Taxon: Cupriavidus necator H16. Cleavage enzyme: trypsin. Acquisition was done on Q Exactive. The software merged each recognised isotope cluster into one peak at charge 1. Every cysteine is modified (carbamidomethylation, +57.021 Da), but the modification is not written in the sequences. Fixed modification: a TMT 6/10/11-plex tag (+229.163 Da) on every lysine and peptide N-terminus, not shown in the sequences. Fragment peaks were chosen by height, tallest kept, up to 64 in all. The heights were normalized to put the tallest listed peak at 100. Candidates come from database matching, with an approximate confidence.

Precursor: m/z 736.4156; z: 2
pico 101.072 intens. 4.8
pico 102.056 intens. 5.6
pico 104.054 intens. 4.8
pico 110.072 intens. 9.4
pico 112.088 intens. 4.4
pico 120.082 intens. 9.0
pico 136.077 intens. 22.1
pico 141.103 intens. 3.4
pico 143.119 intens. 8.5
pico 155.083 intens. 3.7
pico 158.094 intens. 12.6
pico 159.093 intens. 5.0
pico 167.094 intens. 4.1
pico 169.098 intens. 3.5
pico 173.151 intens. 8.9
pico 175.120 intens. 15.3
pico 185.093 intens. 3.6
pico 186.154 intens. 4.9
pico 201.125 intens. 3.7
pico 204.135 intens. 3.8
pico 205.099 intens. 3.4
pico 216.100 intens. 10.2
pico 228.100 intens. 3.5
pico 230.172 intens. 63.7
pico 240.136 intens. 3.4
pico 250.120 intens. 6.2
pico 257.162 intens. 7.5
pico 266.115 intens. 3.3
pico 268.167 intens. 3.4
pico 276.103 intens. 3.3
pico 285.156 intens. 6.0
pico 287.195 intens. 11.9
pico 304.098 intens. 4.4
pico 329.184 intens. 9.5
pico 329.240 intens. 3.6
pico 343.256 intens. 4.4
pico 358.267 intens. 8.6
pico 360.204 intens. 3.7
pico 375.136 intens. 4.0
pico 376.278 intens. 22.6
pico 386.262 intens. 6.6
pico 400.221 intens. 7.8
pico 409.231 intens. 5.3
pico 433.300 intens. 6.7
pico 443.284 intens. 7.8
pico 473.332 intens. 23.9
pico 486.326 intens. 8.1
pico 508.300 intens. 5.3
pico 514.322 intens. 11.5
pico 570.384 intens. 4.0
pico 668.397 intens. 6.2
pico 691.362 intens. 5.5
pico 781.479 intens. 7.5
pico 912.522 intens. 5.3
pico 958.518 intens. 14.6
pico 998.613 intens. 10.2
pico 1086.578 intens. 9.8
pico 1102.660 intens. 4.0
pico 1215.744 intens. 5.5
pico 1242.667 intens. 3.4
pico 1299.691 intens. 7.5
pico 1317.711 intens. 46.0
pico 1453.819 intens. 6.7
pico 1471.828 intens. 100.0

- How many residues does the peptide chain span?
  The peptide has 14 residues.

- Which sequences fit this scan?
  GVGAPGLMLSGAGR
Posterior probability: 0.99

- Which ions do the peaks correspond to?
  104.05	Imm-M
112.09	Imm-R-NH3
158.09	y1-NH3
175.12	y1
216.10	internal SGA
230.17	whole tag
268.17	internal PGL
287.20	b1
329.18	internal LSGA
358.27	a2
360.20	y4
386.26	b2
443.28	b3
486.33	a4
514.32	b4
668.40	b6
691.36	y7
781.48	b7
912.52	b8
958.52	y10
1086.58	y12
1471.83	parent